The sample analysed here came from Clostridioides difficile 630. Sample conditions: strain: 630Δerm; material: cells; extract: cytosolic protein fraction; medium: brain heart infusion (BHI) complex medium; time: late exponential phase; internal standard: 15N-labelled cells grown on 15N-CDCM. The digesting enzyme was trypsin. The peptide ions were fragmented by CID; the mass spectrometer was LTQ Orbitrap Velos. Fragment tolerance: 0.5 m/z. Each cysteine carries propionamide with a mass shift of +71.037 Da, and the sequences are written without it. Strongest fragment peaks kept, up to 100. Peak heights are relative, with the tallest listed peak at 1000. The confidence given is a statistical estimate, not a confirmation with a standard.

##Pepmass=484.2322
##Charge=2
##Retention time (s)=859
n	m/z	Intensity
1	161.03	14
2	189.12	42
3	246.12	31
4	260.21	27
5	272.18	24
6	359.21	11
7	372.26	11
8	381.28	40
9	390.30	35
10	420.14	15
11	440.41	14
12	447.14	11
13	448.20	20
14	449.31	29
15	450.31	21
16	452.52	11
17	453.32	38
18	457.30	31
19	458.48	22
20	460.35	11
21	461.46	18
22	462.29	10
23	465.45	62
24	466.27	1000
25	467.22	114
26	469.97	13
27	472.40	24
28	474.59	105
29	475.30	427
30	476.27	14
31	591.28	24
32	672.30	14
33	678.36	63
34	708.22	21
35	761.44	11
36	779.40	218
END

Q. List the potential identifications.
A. STTSTDDIK (99%)

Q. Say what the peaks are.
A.
* 189.12 = b2
* 260.21 = y2
* 272.18 = b3-H2O
* 381.28 = y7-H2O²⁺
* 390.30 = y7²⁺
* 472.40 = y4-H2O
* 475.30 = parent-H2O²⁺
* 591.28 = y5
* 678.36 = y6
* 708.22 = b7
* 779.40 = y7

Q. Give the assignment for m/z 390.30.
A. The peak at m/z 390.30 is assigned to y7²⁺, which represents the last 7 residues (TSTDDIK), charge 2+.